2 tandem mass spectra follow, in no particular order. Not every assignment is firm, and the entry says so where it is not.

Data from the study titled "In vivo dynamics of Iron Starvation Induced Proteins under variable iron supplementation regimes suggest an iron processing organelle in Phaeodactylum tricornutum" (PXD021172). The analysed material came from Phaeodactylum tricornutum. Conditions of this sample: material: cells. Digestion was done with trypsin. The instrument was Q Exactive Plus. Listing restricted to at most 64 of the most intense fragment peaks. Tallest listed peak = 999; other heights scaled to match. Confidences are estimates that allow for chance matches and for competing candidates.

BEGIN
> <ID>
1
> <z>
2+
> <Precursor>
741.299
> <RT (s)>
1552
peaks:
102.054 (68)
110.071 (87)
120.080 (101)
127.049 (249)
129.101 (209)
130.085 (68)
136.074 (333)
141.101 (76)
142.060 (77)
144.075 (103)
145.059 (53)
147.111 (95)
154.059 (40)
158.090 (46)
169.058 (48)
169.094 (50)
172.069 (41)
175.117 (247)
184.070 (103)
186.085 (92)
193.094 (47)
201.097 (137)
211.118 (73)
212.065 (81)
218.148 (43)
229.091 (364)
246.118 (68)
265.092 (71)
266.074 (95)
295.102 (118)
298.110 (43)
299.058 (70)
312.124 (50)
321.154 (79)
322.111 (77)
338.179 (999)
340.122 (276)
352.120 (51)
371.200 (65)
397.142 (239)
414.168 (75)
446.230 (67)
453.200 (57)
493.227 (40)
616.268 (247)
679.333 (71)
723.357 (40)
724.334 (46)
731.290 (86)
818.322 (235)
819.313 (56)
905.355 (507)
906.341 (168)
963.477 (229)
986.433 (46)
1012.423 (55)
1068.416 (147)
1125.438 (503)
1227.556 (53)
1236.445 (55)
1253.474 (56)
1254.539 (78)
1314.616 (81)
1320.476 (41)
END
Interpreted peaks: 136.074 = immonium Y, 144.075 = a1, 158.090 = y1-NH3, 172.069 = b1, 175.117 = y1, 186.085 = int GQ, 201.097 = a2, 212.065 = b2-NH3, 229.091 = b2, 321.154 = y2-NH3, 338.179 = y2, 340.122 = b3-NH3, 397.142 = b4-NH3, 414.168 = b4, 453.200 = y3, 616.268 = y4, 731.290 = y5, 818.322 = y6, 905.355 = y7, 1068.416 = y8, 1125.438 = y9
Sequence: (cam)-NGQGYSSDYDYR
Estimated confidence: 80%

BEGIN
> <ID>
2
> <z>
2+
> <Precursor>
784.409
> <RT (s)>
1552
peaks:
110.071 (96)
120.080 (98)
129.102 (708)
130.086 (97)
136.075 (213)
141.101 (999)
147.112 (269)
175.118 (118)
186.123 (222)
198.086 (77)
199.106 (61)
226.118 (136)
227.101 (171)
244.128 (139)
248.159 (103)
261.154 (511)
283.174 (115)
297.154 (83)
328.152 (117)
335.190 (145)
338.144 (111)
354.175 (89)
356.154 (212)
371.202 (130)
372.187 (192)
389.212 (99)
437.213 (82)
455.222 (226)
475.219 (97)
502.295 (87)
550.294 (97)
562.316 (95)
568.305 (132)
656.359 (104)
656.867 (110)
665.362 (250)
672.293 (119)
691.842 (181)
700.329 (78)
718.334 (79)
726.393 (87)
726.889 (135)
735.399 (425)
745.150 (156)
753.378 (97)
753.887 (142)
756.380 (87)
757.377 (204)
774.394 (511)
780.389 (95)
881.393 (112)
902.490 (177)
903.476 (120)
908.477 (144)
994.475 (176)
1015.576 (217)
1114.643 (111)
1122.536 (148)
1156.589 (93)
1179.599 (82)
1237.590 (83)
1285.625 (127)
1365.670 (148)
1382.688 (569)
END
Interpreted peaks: 120.080 = immonium F, 129.102 = y1-H2O, 130.086 = y1-NH3, 136.075 = immonium Y, 147.112 = y1, 186.123 = b1, 244.128 = y2-NH3, 261.154 = y2, 283.174 = b2, 371.202 = y3-H2O, 372.187 = y3-NH3, 389.212 = y3, 475.219 = int PETF, 502.295 = y4, 665.362 = y5, 691.842 = y11²⁺, 718.334 = int PETFKD, 780.389 = y6, 908.477 = y7, 1156.589 = y9, 1179.599 = b9, 1285.625 = y10, 1365.670 = y11-NH3, 1382.688 = y11
Sequence: (cam)-KPETFKDYLQNK
Estimated confidence: 80%
Lower-ranked matches: K(cam)PETFKDYLQNK - 10%
Too few site-determining ions to place the modification firmly.
Protein match: NAD(P)-binding domain-containing protein (PTTT1_LOCUS31397, A0A8J9SAC1)